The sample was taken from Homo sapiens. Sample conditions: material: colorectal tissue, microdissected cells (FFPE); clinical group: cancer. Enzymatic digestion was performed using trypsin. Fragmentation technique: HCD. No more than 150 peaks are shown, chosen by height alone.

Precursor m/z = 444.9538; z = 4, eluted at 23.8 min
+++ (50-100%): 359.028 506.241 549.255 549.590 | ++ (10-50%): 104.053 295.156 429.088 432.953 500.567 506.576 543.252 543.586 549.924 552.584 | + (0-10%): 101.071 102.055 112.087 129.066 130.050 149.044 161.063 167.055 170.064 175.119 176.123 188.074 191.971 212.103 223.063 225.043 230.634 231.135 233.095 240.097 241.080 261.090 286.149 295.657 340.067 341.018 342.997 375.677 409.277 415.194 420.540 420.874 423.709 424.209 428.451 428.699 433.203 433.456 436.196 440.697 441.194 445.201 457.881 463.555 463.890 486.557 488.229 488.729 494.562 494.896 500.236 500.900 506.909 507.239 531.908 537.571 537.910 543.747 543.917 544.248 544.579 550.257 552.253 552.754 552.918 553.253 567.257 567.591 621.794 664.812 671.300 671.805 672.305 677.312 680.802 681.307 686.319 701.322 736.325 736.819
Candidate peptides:
#1 MEQERQEQEERER: 99%
PTMs: none | Elemental formula: C68H113N25O29S | Calculated mass: 1775.7857 Da | Precursor error: +0.2 ppm | Backbone bonds with an ion: 10 of 12 | Source protein: Drebrin (DBN1, Q16643) | Protein positions: 211-223 | Species: Homo sapiens
Matched peaks:
* 101.07 = immonium Q
* 102.06 = immonium E
* 104.05 = immonium M
* 112.09 = immonium R-NH3
* 175.12 = y1
* 176.12 = y1 13C
* 230.63 = y3++
* 231.14 = y3++ 13C
* 233.10 = a2
* 261.09 = b2
* 286.15 = y2-H2O
* 295.16 = y4++
* 295.66 = y4++ 13C
* 415.19 = y6-NH3++
* 420.54 = y9+++
* 420.87 = y9+++ 13C
* 423.71 = y6++
* 424.21 = y6++ 13C
* 440.70 = prec-NH3++++
* 463.56 = y10+++
* 463.89 = y10+++ 13C
* 488.23 = y7++
* 488.73 = y7++ 13C
* 506.24 = y11+++
* 506.58 = y11+++ 13C
* 506.91 = y11+++ 13C2
* 507.24 = y11+++ 13C3
* 543.25 = y8-H2O++
* 543.75 = y8-NH3++
* 549.26 = y12+++
* 549.59 = y12+++ 13C
* 549.92 = y12+++ 13C2
* 550.26 = y12+++ 13C3
* 552.25 = y8++
* 552.75 = y8++ 13C
* 621.79 = y9-NH3++
* 686.32 = y10-NH3++
* 701.32 = y5-NH3